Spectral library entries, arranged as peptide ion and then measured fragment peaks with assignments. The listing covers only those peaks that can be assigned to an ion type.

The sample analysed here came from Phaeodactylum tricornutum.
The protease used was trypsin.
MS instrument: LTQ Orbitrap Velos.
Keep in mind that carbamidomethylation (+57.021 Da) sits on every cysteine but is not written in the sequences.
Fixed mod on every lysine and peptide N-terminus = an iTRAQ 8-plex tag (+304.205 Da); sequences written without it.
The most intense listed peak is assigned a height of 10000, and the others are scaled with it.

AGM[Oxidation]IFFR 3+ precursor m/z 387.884
[
158.092   1304 <y1-NH3>
175.119   7578 <y1>
305.160   2598 <y2-NH3>
322.188   3594 <y2>
366.550   3208 <prec-CH4SO^3+>
376.246   3743 <b1>
433.268   10000 <b2>
469.256   9765 <y3>
516.307   722 <b3-CH4SO>
580.305   2341 <b3>
582.340   6404 <y4>
665.380   492 <y5-CH4SO>
722.399   1108 <y6-CH4SO>
]
Confidence: secure

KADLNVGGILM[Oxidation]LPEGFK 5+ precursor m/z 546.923
[
227.103   661 <internal PE>
228.134   965 <internal LN>
261.127   1277 <internal LM[Oxidation]>
299.695   1252 <y2^2+>
305.210   2071 <whole tag>
369.254   602 <b1^2+>
374.211   610 <internal ILM[Oxidation]>
441.252   2793 <y5^2+>
451.315   8424 <y1>
462.289   4167 <b3^2+>
518.828   1698 <b4^2+>
575.852   10000 <b5^2+>
598.388   2033 <y2>
625.395   794 <b6^2+>
655.402   1900 <y3>
673.893   1881 <b8-NH3^2+>
682.406   3876 <b8^2+>
730.447   601 <b9-NH3^2+>
738.952   3243 <b9^2+>
784.451   1020 <y4>
795.490   1269 <b10^2+>
869.011   1841 <b11^2+>
881.500   5806 <y5>
925.552   706 <b12^2+>
994.569   690 <y6>
]
Confidence: secure

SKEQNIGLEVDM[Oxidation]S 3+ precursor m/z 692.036
[
102.055   1057 <imm E>
189.087   770 <y2-CH4SO>
235.075   945 <y2-H2O>
253.085   3071 <y2>
263.070   3140 <internal DM[Oxidation]>
300.157   541 <internal GLE>
304.114   1400 <y3-CH4SO>
305.210   1613 <whole tag>
350.103   1334 <y3-H2O>
368.112   1528 <y3>
477.296   1313 <b3^2+>
541.324   1368 <b4^2+>
589.833   539 <b5-NH3^2+>
598.344   7368 <b5^2+>
654.888   5337 <b6^2+>
670.702   1205 <prec-CH4SO^3+>
674.887   540 <b7-NH3^2+>
683.398   9741 <b7^2+>
739.940   5161 <b8^2+>
795.951   1122 <b9-NH3^2+>
804.461   10000 <b9^2+>
853.997   1305 <b10^2+>
911.511   2527 <b11^2+>
912.012   3301 <b11^2+ M+1>
]
Confidence: secure